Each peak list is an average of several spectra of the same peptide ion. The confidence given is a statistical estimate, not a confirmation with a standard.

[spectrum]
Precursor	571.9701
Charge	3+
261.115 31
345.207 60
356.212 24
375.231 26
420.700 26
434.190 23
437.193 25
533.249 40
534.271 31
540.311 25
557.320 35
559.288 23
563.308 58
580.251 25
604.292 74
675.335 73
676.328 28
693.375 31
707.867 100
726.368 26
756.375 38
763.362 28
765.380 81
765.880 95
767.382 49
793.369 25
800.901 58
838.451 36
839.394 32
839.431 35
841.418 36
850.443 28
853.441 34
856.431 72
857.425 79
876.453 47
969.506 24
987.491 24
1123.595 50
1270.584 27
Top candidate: LADPGHATIFQAFTPK [99%]
Modified residues: none | Molecular formula: C80H120N20O22 | Theoretical neutral mass: 1712.8886 Da
Interpreted peaks: 707.867: y13(2+); 765.880: y14(2+)+i; 765.380: y14(2+); 345.207: y3; 563.308: y5; 800.901: y15(2+); 1123.595: y10; 876.453: b9; 756.375: y14-18(2+); 534.271: y15(3+); 763.362: b8; 676.328: b13-18(2+)

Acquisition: Species sampled: Zea mays. Fragmentation technique: CID.